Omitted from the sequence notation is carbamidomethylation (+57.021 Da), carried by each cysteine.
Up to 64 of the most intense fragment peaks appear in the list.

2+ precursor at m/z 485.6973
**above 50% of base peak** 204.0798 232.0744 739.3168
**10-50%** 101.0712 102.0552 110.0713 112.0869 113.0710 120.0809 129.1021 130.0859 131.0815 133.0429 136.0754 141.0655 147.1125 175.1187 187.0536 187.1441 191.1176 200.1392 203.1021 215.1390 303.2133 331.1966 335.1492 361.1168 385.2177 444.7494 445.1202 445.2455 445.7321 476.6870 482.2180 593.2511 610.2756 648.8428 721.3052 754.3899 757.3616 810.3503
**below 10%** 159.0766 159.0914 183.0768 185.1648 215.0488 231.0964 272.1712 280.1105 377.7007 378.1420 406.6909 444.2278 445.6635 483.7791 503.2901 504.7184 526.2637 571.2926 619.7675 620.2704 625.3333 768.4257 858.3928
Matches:
- CAEQFCR | 0.99
PTMs: only the fixed ones; Precursor error: +0.4 ppm; Intensity explained: 51%; Bonds covered: 6 of 6; Species: Homo sapiens; Precursor neutral mass: 969.380 Da
Peak annotations: immonium Q at 101.07 | immonium E at 102.06 | immonium R-NH3 at 112.09 | immonium F at 120.08 | a1 at 133.04 | y1 at 175.12 | a2 at 204.08 | b2 at 232.07 | y2 at 335.15 | b3 at 361.12 | p-H2O++ at 476.69 | y3 at 482.22 | y4-NH3 at 593.25 | y4 at 610.28 | y5-H2O at 721.31 | y5 at 739.32 | y6 at 810.35

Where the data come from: Sample species: Homo sapiens. Conditions of this sample: material: tracheal aspirate; clinical group: intubated premature infant with lung injury. The proteins underwent trypsin digestion. Peptides were fragmented with HCD and the spectra were recorded on Q Exactive.